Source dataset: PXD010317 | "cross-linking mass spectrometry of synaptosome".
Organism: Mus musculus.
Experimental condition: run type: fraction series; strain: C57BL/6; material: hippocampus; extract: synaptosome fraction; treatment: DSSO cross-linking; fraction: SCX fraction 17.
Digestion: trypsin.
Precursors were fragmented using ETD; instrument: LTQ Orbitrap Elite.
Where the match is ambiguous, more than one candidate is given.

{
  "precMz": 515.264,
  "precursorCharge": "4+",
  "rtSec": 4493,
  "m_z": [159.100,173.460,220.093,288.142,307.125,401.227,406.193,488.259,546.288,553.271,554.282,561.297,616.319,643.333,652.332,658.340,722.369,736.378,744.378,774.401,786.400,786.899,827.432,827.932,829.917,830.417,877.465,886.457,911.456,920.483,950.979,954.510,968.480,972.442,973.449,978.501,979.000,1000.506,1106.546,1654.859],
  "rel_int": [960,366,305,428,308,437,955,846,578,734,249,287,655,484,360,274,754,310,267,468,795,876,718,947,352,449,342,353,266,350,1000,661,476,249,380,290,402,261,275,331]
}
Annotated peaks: 561.297 y5 | 159.100 z1 +R | 288.142 z2 +E | 401.227 z3 +L | 488.259 z4 +S | 744.378 z7 +QAG | 954.510 z9 +LP | 546.288 z10(2+) +H | 643.333 z12(2+) +HG | 827.432 z16(2+) | 920.483 z18(2+) +SV | 652.332 z19(3+) +D | 220.093 c2 +SD | 307.125 c3 +S | 406.193 c4 +V | 774.401 c8 | 911.456 c9 +H | 968.480 c10 +G | 553.271 c11(2+) +H | 658.340 c13(2+) +LP | 722.369 c14(2+) +Q | 786.400 c16(2+) +AG | 829.917 c17(2+) +S | 886.457 c18(2+) +L | 950.979 c19(2+) +E | 1654.859 z16+H | 786.899 c16(2+) iso1 | 827.932 z16(2+) iso1 | 830.417 c17(2+) iso1
Proposed peptide: SDSVLPASHGHLPQAGSLER, 0.99
Modified residues: none
Calculated monoisotopic mass: 2057.0290 Da
Cleavages seen: 14 of 19
Species: Mus musculus
Neutral mass: 2057.027 Da